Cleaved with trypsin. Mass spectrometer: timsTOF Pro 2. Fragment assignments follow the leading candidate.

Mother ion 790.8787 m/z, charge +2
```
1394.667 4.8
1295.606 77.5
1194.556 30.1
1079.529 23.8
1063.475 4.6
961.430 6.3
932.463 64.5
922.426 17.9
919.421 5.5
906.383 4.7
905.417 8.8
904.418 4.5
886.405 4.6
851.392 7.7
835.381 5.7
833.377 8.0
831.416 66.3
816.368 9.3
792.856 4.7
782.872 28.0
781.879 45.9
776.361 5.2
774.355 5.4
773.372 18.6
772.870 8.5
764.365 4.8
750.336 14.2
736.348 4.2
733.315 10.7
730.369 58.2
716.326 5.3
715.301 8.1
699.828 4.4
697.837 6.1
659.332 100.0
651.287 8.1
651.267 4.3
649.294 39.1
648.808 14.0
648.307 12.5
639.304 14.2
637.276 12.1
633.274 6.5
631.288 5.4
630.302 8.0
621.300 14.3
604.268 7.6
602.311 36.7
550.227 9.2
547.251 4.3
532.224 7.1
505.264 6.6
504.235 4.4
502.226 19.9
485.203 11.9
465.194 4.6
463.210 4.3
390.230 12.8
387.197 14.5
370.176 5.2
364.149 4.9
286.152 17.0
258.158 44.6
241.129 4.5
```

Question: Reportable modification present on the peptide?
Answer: None.

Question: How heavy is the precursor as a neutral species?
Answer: The neutral mass is 1579.743 Da, from (m/z − 1.00728) × 2.

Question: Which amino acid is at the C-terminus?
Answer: K = lysine.

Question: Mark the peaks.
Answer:
ion	m/z
y4	390.230
y5 +D	505.264
y6 +P	602.311
y7 +G	659.332
y8 +A	730.369
y9 +T	831.416
y10 +T	932.463
y11 +F	1079.529
y12 +D	1194.556
y13 +T	1295.606
y13++	648.307
y14 +V	1394.667
y14++	697.837
b2 +WV	286.152
b3 +T	387.197
b4 +D	502.226
b5 +F	649.294
b6 +T	750.336
b7 +T	851.392
b8 +A	922.426
y13-H2O++	639.304
b5-H2O	631.288
b7-H2O	833.377
b8-H2O	904.418
b9-H2O	961.430
a2	258.158
a5	621.300
precursor-H2O++	781.879
int(TDF)	364.149
int(TDFT)	465.194
y13++ iso1	648.808

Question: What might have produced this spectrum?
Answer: WVTDFTTAGPDGVSK, firm, 99%